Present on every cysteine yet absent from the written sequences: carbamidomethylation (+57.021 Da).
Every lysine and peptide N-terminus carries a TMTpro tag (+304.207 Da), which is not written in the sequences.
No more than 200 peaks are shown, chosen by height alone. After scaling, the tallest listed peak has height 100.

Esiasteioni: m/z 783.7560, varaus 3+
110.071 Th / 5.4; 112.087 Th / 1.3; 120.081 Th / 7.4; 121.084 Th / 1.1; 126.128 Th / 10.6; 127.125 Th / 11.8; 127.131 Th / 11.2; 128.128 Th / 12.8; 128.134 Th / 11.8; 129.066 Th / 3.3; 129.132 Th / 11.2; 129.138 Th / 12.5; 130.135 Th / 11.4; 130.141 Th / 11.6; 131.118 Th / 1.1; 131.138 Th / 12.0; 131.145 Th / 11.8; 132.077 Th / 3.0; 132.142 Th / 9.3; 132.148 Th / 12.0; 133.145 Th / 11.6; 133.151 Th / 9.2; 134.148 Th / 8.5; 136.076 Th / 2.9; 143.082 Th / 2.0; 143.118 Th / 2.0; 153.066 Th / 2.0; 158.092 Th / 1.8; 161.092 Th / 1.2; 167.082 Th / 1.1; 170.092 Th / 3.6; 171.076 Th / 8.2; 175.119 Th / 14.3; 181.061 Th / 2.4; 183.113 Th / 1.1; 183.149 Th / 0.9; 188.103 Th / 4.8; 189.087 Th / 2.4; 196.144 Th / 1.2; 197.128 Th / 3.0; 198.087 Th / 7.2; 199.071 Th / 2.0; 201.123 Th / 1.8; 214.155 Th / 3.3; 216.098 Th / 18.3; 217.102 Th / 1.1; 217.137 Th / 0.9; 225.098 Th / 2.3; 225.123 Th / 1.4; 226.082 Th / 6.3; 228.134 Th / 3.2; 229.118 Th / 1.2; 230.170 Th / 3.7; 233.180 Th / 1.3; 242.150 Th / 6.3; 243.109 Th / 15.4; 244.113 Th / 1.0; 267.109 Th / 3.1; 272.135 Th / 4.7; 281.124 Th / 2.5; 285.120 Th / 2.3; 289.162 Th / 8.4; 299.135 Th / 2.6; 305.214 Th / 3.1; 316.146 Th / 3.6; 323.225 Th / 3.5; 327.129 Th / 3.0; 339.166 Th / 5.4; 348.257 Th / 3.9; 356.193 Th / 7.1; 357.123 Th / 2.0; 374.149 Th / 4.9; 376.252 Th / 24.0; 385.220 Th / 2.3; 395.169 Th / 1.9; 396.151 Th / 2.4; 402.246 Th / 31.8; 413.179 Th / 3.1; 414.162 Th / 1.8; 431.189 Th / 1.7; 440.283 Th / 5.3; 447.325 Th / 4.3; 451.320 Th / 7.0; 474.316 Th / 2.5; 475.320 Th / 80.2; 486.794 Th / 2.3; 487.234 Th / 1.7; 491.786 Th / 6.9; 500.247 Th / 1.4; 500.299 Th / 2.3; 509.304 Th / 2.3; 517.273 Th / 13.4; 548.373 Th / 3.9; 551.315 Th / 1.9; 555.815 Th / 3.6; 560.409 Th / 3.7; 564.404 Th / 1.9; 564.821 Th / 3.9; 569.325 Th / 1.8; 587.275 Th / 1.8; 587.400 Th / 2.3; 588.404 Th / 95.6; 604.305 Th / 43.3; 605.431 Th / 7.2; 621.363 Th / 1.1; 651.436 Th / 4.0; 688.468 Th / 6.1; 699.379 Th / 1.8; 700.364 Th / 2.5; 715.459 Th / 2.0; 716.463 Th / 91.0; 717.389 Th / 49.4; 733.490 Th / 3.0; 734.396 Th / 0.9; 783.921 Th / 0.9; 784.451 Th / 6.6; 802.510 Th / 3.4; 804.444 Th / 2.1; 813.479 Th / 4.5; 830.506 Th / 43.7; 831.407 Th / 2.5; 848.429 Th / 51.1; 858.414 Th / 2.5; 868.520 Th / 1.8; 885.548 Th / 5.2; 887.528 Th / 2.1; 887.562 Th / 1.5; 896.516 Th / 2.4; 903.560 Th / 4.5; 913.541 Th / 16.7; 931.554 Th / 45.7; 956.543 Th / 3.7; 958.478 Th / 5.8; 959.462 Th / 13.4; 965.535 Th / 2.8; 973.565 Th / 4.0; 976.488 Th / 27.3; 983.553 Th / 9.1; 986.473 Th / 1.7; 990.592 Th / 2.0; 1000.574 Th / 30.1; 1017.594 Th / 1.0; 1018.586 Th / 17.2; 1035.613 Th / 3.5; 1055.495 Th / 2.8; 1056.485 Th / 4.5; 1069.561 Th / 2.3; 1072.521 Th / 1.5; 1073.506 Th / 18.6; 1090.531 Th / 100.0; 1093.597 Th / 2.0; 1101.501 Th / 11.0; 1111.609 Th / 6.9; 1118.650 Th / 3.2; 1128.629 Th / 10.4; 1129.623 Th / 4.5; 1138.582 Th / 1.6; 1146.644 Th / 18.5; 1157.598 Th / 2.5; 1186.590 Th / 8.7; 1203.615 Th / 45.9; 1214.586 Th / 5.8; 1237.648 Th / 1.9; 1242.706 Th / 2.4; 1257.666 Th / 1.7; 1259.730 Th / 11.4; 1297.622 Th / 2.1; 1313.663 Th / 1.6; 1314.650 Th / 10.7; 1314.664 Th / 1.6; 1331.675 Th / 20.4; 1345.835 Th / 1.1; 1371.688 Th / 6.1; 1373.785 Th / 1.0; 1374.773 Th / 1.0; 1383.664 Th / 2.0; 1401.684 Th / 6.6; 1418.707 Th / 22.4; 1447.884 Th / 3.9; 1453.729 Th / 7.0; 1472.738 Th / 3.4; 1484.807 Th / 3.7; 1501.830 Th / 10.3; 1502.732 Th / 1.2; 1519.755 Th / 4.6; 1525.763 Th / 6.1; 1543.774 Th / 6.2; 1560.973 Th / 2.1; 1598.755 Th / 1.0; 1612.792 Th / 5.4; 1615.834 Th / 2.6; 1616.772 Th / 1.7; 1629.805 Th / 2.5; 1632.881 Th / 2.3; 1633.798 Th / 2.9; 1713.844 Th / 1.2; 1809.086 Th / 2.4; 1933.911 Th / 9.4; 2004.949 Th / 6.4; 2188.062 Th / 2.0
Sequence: AVLQNTSQINQMLSDLNR - almost certain
Chemical formula: C92[13C]7H170N28[15N]2O33S | Monoisotopic mass: 2348.2443 Da | Mass error: +0.8 ppm | Intensity explained: 80% | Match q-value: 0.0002
Explained peaks:
175.119: y1
289.162: y2
402.246: y3
517.273: y4
604.305: y5
717.389: y6
848.429: y7
976.488: y8
1090.531: y9
1203.615: y10
1331.675: y11
1418.707: y12
1519.755: y13
1633.798: y14
376.252: b1
475.320: b2
588.404: b3
716.463: b4
830.506: b5
931.554: b6
1018.586: b7
1146.644: b8
1259.730: b9
1501.830: b11
1632.881: b12
158.092: y1-17
272.135: y2-17
385.220: y3-17
500.247: y4-17
587.275: y5-17
699.379: y6-18
700.364: y6-17
831.407: y7-17
958.478: y8-18
959.462: y8-17
1072.521: y9-18
1073.506: y9-17
1186.590: y10-17
1313.663: y11-18
1314.650: y11-17
1401.684: y12-17
1502.732: y13-17
1616.772: y14-17
813.479: b5-17
913.541: b6-18
1000.574: b7-18
1128.629: b8-18
1242.706: b9-17
1484.807: b11-17
1615.834: b12-17
348.257: a1
447.325: a2
560.409: a3
688.468: a4
802.510: a5
903.560: a6
990.592: a7
1118.650: a8
161.092: internal TS-28
171.076: internal TS-18
183.113: internal LS-18
188.103: internal NT-28
189.087: internal TS
198.087: internal NT-18
201.123: internal LS
214.155: internal LQ-28
216.098: internal NT
228.134: internal IN
229.118: internal DL
242.150: internal LQ
243.109: internal QN
356.193: internal LQN
374.149: internal NQM
431.189: internal QNTS
487.234: internal INQM
112.087: imm R-17
305.214: intact tag
126.128: tag reporter
127.125: tag reporter
127.131: tag reporter
128.128: tag reporter
128.134: tag reporter
129.132: tag reporter
129.138: tag reporter
130.135: tag reporter
130.141: tag reporter
131.138: tag reporter
131.145: tag reporter
132.142: tag reporter
132.148: tag reporter
133.145: tag reporter
133.151: tag reporter
134.148: tag reporter
217.102: internal NT iso1
244.113: internal QN iso1
1129.623: b8-18 iso1
1314.664: y11-18 iso1

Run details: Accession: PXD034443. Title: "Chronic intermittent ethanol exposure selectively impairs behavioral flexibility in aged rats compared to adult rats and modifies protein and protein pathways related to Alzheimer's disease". This one is from Rattus norvegicus. The sample: material: hippocampus; time: young adult (8 weeks old at start); tmt mix: ethanol gavage and water gavage rats; fraction: 10. Digestion protease: trypsin. The measurements were made on Q Exactive HF.